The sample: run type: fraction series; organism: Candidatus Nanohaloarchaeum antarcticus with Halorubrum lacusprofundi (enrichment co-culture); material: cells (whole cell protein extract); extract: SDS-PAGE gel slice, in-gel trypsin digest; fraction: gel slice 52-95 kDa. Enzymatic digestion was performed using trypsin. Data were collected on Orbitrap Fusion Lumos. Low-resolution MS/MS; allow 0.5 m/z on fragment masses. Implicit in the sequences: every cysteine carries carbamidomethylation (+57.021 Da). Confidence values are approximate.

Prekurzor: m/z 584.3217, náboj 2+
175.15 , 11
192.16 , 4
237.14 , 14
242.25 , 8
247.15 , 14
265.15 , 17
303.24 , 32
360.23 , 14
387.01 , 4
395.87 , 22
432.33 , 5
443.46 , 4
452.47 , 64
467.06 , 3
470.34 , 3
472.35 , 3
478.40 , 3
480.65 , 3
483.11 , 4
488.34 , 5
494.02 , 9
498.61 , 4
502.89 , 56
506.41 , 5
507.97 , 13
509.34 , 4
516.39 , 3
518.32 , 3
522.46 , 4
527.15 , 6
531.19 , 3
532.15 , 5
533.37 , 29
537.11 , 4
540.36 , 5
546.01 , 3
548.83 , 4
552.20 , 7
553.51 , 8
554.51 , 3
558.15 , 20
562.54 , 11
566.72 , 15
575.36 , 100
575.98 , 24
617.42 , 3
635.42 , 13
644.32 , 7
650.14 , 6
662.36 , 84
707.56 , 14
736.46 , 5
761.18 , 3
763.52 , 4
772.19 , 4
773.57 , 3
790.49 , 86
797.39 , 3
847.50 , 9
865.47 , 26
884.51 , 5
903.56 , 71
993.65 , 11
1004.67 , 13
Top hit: YTLKETKER (near certain)
Modifications: none
Formula: C51H86N14O17
Calculated monoisotopic mass: 1166.6295 Da
Cleavages seen: 7 of 8
Neutral mass: 1166.629 Da
Order taken from the database: K7-E8
Explained peaks: 175.15 y1, 237.14 a2, 247.15 b2-H2O, 265.15 b2, 360.23 b3-H2O, 395.87 y6²⁺, 432.33 y3, 452.47 y7²⁺, 488.34 b4-H2O, 494.02 y8-H2O²⁺, 502.89 y8²⁺, 506.41 b4, 516.39 y4-NH3, 533.37 y4, 575.36 precursor-H2O²⁺, 617.42 b5-H2O, 635.42 b5, 644.32 y5-H2O, 662.36 y5, 736.46 b6, 790.49 y6, 847.50 b7-NH3, 903.56 y7, 993.65 b8, 1004.67 y8